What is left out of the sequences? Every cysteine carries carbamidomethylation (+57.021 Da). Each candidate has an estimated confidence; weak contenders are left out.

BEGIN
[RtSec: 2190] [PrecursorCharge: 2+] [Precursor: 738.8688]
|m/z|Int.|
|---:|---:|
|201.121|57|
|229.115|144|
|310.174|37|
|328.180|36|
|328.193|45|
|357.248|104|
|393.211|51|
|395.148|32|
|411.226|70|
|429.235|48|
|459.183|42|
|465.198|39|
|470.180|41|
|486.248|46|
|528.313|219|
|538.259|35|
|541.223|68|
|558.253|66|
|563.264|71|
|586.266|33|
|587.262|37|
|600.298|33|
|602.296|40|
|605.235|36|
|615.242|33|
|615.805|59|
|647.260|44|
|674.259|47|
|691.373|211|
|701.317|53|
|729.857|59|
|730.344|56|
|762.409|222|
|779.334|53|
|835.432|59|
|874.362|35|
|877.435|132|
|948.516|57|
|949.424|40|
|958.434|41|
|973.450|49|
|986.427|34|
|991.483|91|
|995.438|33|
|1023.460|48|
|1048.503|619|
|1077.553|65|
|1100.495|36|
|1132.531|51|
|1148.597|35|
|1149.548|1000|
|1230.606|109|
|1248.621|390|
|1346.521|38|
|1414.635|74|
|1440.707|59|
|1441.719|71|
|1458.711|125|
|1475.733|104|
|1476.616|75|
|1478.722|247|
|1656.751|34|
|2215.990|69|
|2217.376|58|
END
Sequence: EVVTGNDAYGNPIK, 99%
Modifications: none | Mass error: -1.7 ppm | Share of listed intensity explained: 62% | Cleavages seen: 9 of 13 | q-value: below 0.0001 | Order not fixed by the main ion series: E1-V2, G10-N11, P12-K14
Annotated peaks:
- 201.121: a2
- 229.115: b2
- 310.174: b3-H2O
- 328.180: b3
- 357.248: y3
- 411.226: b4-H2O
- 429.235: b4
- 486.248: b5
- 528.313: y5
- 600.298: b6
- 615.805: y12-H2O(2+)
- 691.373: y6
- 729.857: p-H2O(2+)
- 730.344: p-NH3(2+)
- 762.409: y7
- 877.435: y8
- 949.424: b9
- 991.483: y9
- 1048.503: y10
- 1132.531: y11-NH3
- 1149.548: y11
- 1230.606: y12-H2O
- 1248.621: y12
Likely co-fragmented peptide: GEGSAELTNQMITK/2 at m/z 739.86, with y7 835.432, y8 948.516, y9 1077.553, y10 1148.597

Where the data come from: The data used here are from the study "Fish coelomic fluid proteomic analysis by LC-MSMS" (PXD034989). Cleavage enzyme: trypsin. The instrument used was timsTOF Pro.